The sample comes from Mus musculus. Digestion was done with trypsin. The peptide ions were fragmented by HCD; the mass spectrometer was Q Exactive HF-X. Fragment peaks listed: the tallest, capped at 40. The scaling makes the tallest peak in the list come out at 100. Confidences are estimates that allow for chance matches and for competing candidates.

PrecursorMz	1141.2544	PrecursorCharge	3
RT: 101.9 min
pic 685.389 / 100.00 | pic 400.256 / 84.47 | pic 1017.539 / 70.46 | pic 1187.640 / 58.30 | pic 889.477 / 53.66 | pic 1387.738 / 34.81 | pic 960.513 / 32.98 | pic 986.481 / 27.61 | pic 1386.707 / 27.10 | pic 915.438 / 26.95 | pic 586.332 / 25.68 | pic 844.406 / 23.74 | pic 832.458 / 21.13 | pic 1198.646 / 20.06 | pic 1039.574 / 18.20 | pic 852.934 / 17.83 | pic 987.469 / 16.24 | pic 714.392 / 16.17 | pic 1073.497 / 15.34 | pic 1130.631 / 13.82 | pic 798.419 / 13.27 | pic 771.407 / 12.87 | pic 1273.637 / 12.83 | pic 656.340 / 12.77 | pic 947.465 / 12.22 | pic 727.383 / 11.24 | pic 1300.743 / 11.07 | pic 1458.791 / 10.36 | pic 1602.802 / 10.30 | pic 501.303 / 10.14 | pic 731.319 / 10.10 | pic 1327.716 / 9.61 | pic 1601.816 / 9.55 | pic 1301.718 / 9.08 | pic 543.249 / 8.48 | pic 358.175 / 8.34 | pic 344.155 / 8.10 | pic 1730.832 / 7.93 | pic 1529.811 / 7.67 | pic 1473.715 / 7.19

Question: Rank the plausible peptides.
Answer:
- GMPPYGQLAASSLLSQQYAASLGLGAGFPSTPVGK | 99%

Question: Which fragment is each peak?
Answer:
mz,ion
344.155,internal-SQQ
358.175,internal-PPY
400.256,y4
501.303,y5
656.340,internal-PPYGQL
685.389,y7
731.319,b7
832.458,y8
844.406,b8
889.477,y9
915.438,b9
960.513,y10
986.481,b10
1017.539,y11
1073.497,b11
1130.631,y12
1187.640,y13
1273.637,b13
1300.743,y14
1386.707,b14
1387.738,y15
1458.791,y16
1529.811,y17
1601.816,b16